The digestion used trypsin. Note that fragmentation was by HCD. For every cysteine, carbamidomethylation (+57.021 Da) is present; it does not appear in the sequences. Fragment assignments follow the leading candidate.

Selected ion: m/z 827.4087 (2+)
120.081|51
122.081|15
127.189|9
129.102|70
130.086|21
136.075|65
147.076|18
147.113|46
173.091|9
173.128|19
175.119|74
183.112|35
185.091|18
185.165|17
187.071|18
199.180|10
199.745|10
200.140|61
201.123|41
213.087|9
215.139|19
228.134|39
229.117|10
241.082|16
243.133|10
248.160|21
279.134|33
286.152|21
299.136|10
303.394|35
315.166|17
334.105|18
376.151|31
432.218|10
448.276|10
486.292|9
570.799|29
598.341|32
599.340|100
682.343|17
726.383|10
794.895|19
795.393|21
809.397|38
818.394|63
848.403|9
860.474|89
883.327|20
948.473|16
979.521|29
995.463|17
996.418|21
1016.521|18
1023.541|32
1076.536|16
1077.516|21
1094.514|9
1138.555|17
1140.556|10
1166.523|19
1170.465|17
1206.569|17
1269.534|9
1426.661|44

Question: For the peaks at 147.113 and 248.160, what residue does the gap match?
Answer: Measured gap 101.047 versus residue mass 101.048: a match to threonine (T).

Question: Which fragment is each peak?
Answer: 147.113 is y1 +K, 248.160 is y2 +T, 448.276 is y4 +SL, 860.474 is y8, 1023.541 is y9 +Y, 1138.555 is y10 +D, 1426.661 is y13 +SSN, 228.134 is b2 +QV, 315.166 is b3 +S, 129.102 is y1-H2O, 130.086 is y1-NH3, 200.140 is a2, 818.394 is p-H2O(2+), 376.151 is internal DYP, 136.075 is Imm-Y

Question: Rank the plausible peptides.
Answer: QVSSNDYPSLDSLTK (good)

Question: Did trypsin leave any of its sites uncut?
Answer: No site was missed.

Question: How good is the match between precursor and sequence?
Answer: With a calculated m/z of 827.4019, the error comes to +8.2 ppm.